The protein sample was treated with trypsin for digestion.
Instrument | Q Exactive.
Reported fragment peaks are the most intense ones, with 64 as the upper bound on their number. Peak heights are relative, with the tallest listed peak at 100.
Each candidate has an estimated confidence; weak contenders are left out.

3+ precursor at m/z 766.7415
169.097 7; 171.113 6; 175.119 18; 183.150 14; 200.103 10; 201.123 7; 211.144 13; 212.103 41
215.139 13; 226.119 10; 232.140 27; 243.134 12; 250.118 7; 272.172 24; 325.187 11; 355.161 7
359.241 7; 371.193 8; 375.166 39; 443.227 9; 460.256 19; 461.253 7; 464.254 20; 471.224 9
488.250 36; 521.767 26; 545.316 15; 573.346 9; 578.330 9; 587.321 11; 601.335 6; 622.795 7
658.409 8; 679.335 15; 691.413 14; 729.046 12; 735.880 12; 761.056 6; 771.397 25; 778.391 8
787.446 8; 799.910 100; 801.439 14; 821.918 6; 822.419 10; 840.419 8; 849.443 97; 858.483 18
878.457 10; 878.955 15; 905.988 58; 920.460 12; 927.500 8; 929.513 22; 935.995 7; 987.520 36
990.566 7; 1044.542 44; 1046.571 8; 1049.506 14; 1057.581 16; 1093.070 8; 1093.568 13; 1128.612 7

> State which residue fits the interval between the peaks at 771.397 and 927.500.
For a gap of 156.103, the match is arginine (R), with residue mass 156.101.

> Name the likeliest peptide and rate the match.
LPNYLVGALLSDDRPELAEGR
Certainty: 0.99
Runners-up: n/a

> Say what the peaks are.
175.119 is y1, 232.140 is y2, 771.397 is y7, 927.500 is y8, 464.254 is y8++, 521.767 is y9++, 622.795 is y11++, 679.335 is y12++, 735.880 is y13++, 799.910 is y15++, 849.443 is y16++, 905.988 is y17++, 987.520 is y18++, 1044.542 is y19++, 1093.070 is y20++, 729.046 is y20+++, 211.144 is b2, 325.187 is b3, 488.250 is b4, 601.335 is b5, 471.224 is b4-NH3, 183.150 is a2, 460.256 is a4, 201.123 is internal LS, 212.103 is internal PN, 215.139 is internal EL-CO, 243.134 is internal EL, 371.193 is internal LAEG, 375.166 is internal PNY, 587.321 is internal PNYLV, 1093.568 is y20++ M+1